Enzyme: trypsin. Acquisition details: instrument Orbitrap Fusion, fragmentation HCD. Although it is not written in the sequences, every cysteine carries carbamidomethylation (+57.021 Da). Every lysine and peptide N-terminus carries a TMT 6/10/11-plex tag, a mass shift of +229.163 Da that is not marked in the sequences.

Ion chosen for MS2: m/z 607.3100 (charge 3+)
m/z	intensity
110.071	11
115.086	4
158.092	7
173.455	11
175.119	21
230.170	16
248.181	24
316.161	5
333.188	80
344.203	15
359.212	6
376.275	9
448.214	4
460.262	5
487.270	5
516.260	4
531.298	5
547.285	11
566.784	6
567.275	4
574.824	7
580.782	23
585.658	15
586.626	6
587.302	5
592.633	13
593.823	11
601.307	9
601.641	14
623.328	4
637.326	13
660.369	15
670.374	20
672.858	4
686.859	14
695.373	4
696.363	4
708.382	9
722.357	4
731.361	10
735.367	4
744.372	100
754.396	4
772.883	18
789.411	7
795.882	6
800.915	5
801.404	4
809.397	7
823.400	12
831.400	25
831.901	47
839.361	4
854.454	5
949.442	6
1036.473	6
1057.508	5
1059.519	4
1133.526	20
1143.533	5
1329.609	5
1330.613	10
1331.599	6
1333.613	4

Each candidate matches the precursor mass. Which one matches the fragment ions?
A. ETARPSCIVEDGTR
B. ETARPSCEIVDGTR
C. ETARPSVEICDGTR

Best fit: B
Matches (b and y ions) = 18 for A, 21 for B and 16 for C.

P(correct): 99%
Ion assignments: 744.372 is b11²⁺; 333.188 is y3; 580.782 is b8²⁺; 175.119 is y1; 670.374 is b4-NH3; 1133.526 is y10; 772.883 is b12²⁺; 230.170 is cleaved tag; 344.203 is b4²⁺; 660.369 is y6; 686.859 is b10²⁺; 601.641 is p-NH3³⁺; 637.326 is b9²⁺; 823.400 is b13²⁺; 547.285 is y5; 731.361 is y13²⁺; 601.307 is p-H2O³⁺; 158.092 is y1-NH3; 789.411 is y7; 1036.473 is y9; 359.212 is b1; 949.442 is y8; 854.454 is b6-NH3; 531.298 is b3; 460.262 is b2; 316.161 is y3-NH3; 1143.533 is b8-NH3; 735.367 is b11-H2O²⁺; 722.357 is y13-H2O²⁺; 448.214 is y4; 516.260 is b7²⁺